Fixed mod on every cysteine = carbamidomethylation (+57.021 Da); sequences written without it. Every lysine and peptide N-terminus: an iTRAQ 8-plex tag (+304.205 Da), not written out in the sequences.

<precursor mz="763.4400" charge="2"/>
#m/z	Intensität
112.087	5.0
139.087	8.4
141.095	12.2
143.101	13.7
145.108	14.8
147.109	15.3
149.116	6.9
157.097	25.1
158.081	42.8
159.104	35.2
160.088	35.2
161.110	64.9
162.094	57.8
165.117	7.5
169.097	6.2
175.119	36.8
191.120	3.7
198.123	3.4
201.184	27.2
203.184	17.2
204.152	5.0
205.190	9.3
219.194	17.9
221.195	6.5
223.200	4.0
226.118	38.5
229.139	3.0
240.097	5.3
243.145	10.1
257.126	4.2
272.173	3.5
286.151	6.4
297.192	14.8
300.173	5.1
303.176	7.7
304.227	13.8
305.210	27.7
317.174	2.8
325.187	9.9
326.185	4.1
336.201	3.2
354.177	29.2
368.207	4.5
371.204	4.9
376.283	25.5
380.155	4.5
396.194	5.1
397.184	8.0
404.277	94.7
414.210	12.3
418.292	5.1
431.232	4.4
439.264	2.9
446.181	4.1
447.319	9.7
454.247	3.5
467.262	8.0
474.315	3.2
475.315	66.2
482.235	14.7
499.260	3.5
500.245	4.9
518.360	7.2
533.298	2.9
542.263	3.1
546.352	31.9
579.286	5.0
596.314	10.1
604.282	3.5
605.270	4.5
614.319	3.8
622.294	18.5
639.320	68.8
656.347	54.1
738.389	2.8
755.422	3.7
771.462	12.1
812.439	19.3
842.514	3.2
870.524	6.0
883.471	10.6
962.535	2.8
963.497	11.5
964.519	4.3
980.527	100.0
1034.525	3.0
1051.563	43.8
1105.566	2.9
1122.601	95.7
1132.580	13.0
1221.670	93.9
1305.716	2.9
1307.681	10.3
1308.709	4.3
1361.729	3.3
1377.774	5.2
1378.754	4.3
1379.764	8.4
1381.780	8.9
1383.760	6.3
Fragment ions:
| m/z | ion |
|---|---|
| 175.119 | y1 |
| 303.176 | y2 |
| 431.232 | y3 |
| 656.347 | y5 |
| 755.422 | y6 |
| 812.439 | y7 |
| 883.471 | y8 |
| 980.527 | y9 |
| 1051.563 | y10 |
| 1122.601 | y11 |
| 404.277 | b1 |
| 475.315 | b2 |
| 546.352 | b3 |
| 771.462 | b6 |
| 870.524 | b7 |
| 286.151 | y2-NH3 |
| 414.210 | y3-NH3 |
| 542.263 | y4-NH3 |
| 639.320 | y5-NH3 |
| 738.389 | y6-NH3 |
| 963.497 | y9-NH3 |
| 1034.525 | y10-NH3 |
| 1105.566 | y11-NH3 |
| 376.283 | a1 |
| 447.319 | a2 |
| 518.360 | a3 |
| 157.097 | int(GV) |
| 169.097 | int(AP) |
| 198.123 | int(PQ-CO) |
| 226.118 | int(PQ) |
| 325.187 | int(VPQ) |
| 354.177 | int(PQQ) |
| 482.235 | int(PQQQ) |
| 112.087 | imm(R-NH3) |
| 305.210 | tag ion |
Putative peptide: VAAPAGVPQQQR
Confidence in the match: 0.99
Modified residues: only the fixed ones | Molecular formula: C59[13C]7H112N21[15N]O19 | Theoretical neutral mass: 1524.8679 Da | Intensity explained: 54% | Protein match: J domain-containing protein (PHATRDRAFT_43133, B7FQR3) | Residues: 198-209 | Organism: Phaeodactylum tricornutum | Neutral mass: 1524.865 Da | Residues the ladder does not order: P8-Q9

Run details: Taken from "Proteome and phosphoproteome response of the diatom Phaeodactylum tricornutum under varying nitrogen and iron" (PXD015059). Sampled organism(s): Phaeodactylum tricornutum. Sample details: material: cells. Protease for the digest: trypsin. Recorded on LTQ Orbitrap Velos.